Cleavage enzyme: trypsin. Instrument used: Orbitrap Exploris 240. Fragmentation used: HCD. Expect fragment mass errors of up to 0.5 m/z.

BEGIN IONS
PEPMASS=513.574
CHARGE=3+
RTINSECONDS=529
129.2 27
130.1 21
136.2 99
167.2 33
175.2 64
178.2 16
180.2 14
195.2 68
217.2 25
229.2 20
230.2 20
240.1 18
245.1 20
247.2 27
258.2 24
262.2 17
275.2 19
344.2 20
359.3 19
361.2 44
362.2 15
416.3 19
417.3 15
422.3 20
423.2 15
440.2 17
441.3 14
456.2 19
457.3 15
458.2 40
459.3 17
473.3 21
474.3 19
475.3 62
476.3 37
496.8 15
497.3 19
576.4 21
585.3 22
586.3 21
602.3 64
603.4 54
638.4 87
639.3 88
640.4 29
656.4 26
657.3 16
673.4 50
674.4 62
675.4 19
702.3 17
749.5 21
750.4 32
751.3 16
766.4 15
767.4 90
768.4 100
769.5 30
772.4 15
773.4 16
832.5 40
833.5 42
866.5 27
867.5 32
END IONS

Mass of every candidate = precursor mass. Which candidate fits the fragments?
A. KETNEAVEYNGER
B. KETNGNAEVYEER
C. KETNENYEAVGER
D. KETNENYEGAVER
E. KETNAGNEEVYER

Answer: A

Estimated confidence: near certain, 99%
Assignments:
* 136.2 = immonium Y
* 767.4 = y6
* 638.4 = y5
* 175.2 = y1
* 602.3 = b5
* 475.3 = y4
* 673.4 = b6
* 361.2 = y3
* 866.5 = y7
* 258.2 = b2
* 585.3 = b5-17
* 473.3 = b4
* 344.2 = y3-17
* 359.3 = b3
* 772.4 = b7
* 362.2 = y3+i
* 180.2 = b3^2